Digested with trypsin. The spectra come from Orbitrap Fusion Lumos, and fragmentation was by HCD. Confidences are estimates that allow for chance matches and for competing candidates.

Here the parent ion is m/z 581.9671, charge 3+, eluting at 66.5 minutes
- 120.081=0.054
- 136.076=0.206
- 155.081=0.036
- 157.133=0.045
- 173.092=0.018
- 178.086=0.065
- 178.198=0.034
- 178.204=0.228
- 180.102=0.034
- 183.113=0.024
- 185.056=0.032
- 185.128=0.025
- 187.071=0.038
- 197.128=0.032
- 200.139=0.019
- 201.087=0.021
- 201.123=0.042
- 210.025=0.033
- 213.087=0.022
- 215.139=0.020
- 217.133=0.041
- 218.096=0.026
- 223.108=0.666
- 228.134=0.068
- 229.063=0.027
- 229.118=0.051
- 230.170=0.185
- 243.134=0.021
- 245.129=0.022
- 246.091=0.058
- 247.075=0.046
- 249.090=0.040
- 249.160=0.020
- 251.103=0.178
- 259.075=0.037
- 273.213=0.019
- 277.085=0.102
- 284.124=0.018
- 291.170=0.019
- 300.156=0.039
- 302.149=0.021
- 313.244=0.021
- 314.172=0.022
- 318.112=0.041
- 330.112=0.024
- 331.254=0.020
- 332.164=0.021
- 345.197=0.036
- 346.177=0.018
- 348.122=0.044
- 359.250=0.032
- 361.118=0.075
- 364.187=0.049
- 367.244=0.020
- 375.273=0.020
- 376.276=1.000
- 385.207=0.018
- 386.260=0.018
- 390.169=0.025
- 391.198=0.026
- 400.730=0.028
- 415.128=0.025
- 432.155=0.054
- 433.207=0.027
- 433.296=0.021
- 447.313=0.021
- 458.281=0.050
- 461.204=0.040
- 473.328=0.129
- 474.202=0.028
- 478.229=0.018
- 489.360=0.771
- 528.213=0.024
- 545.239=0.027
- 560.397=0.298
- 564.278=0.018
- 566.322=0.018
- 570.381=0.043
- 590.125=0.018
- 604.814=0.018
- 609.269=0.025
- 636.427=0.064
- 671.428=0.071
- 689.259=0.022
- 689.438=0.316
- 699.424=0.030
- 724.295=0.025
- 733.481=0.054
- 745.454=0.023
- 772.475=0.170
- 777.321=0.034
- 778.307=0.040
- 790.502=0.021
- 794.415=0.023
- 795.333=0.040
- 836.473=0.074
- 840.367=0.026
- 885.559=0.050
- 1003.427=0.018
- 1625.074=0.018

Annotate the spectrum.
  376.28 y1
  489.36 y2
  560.40 y3
  689.44 y4
  836.47 y5
  251.10 b2
  364.19 b3
  478.23 b4
  609.27 b5
  724.30 b6
  795.33 b7
  359.25 y1-NH3
  671.43 y4-H2O
  772.48 y5-CH4SO
  885.56 y6-CH4SO
  346.18 b3-H2O
  461.20 b4-NH3
  777.32 b7-H2O
  778.31 b7-NH3
  223.11 a2
  157.13 internal AI-CO
  173.09 internal EA-CO
  185.13 internal AI
  187.07 internal DA
  200.14 internal LN-CO
  201.09 internal EA
  218.10 internal NM-CO
  228.13 internal LN
  246.09 internal NM
  247.08 internal MD
  249.09 internal M[+15.9949]E-CO
  259.08 internal M[+15.9949]E-H2O
  277.09 internal M[+15.9949]E
  300.16 internal DAI
  314.17 internal EAI
  318.11 internal MDA
  330.11 internal M[+15.9949]EA-H2O
  332.16 internal AIM[+15.9949]
  348.12 internal M[+15.9949]EA
  361.12 internal NMD
  390.17 internal IM[+15.9949]E
  391.20 internal YLN
  432.16 internal NMDA
  474.20 internal LNMD
  136.08 Y immonium
  230.17 intact tag

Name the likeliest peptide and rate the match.
SYLNMDAIM[+15.9949]EAIK[+229.1629]
ID confidence: 99%

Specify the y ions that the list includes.
y1, y2, y3, y4 and y5.

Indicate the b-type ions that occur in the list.
b2, b3, b4, b5, b6 and b7.

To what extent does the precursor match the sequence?
Error +0.5 ppm vs. calculated m/z 581.9668.